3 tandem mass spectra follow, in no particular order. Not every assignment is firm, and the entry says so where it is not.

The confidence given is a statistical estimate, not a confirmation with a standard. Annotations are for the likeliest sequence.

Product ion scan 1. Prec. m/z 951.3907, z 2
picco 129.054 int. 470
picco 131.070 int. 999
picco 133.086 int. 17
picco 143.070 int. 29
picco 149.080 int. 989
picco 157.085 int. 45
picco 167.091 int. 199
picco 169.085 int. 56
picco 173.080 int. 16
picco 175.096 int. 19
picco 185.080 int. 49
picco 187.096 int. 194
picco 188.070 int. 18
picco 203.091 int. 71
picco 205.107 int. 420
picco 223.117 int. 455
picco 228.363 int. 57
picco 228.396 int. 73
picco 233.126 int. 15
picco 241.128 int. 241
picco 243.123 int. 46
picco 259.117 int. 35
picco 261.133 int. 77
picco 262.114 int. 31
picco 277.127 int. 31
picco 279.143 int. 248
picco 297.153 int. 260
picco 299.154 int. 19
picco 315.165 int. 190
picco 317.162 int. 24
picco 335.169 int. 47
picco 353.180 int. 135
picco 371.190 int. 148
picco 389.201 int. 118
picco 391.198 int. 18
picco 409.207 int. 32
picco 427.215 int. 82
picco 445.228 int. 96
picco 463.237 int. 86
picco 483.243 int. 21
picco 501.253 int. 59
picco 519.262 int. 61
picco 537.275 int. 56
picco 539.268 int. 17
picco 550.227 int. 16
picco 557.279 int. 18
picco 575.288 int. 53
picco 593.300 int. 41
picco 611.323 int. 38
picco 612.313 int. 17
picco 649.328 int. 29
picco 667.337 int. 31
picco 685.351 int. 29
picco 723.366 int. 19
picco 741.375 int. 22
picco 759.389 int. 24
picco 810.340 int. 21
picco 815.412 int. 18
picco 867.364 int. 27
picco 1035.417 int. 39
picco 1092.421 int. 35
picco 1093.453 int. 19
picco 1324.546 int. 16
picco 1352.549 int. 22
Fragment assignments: y2 at 262.114 | y6 at 550.227 | y8 at 810.340 | y9 at 867.364 | b11 at 1035.417 | b12 at 1092.421 | b14 at 1352.549 | a2 at 167.091 | a14 at 1324.546
Suggested sequence: HGSGSGQSSSYGPYGSGSGW 40%; or something else 60%

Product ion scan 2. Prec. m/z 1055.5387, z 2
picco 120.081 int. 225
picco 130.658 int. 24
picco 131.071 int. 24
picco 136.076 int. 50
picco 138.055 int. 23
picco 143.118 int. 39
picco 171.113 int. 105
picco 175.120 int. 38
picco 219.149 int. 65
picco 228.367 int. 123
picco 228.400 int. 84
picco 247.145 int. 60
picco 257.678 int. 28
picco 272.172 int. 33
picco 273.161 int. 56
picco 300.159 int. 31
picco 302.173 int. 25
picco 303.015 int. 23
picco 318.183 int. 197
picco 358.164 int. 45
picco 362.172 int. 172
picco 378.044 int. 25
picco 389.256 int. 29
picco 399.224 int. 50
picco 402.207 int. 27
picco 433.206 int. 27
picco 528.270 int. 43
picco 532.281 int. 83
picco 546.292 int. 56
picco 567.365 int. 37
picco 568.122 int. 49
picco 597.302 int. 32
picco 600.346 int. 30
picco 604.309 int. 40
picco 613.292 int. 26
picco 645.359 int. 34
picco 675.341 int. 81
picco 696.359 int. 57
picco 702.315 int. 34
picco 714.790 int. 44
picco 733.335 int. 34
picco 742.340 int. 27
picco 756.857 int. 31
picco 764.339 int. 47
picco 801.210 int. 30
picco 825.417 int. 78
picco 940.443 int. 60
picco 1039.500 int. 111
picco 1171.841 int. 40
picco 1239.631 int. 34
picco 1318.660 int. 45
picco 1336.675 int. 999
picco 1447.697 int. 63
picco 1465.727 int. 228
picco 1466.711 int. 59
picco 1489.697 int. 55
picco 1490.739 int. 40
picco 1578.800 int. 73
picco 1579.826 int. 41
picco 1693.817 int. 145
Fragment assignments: y5 at 597.302 | y6 at 696.359 | y7 at 825.417 | y8 at 940.443 | y9 at 1039.500 | y11 at 1239.631 | y12 at 1336.675 | y13 at 1465.727 | y14 at 1578.800 | y15 at 1693.817 | b2 at 171.113 | b3 at 318.183 | b5 at 532.281 | b6 at 645.359 | y12-H2O at 1318.660 | y13-H2O at 1447.697 | a2 at 143.118 | internal-VF-CO at 219.149 | internal-VF at 247.145 | internal-DLE at 358.164 | internal-FVD at 362.172 | immonium F at 120.081 | immonium Y at 136.076
Suggested sequence: AVFVDLEPTVVDEVRTGTY 99%

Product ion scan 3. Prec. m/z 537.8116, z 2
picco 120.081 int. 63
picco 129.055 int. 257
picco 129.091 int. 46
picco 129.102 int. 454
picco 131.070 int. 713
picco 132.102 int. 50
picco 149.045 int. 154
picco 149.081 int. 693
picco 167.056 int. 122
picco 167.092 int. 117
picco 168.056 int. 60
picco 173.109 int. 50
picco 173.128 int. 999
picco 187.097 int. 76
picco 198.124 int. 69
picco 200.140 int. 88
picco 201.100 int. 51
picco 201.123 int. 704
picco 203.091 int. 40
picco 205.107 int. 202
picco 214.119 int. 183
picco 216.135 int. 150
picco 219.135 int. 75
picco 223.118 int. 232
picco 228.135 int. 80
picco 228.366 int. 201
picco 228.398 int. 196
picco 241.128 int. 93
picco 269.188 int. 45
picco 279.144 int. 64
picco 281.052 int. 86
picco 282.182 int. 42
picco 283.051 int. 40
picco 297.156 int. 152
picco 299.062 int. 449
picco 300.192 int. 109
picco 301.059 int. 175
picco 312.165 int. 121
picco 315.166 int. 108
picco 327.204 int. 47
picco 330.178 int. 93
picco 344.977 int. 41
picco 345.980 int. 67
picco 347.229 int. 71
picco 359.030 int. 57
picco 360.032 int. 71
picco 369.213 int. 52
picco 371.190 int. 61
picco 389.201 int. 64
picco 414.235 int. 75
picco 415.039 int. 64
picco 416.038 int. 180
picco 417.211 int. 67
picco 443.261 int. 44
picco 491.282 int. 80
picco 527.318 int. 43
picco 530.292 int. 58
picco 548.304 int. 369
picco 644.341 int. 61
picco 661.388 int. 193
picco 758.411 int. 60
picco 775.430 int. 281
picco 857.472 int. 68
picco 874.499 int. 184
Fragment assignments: y1 at 132.102 | y2 at 219.135 | y3 at 347.229 | y5 at 491.282 | y6 at 548.304 | y7 at 661.388 | y8 at 775.430 | y9 at 874.499 | b2 at 201.123 | b3 at 300.192 | b4 at 414.235 | b5 at 527.318 | y6-H2O at 530.292 | y8-NH3 at 758.411 | y9-NH3 at 857.472 | b3-H2O at 282.182 | a2 at 173.128 | internal-LGG at 228.135 | internal-LGGS at 315.166 | internal-LVN at 327.204 | internal-GGSK at 330.178
Suggested sequence: SLVNLGGSKSI 99%

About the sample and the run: The study covers Homo sapiens and Mus musculus. The study identifies protein partners of endogenous LINE-1 ORF1p in differentiated dopaminergic neurons (human LUHMES and mouse MN9D) by immunoprecipitation with ORF1p antibodies versus rabbit IgG control, followed by quantitative LC-MS/MS. The digest was prepared with trypsin. Instrument: Orbitrap Exploris 480, HCD.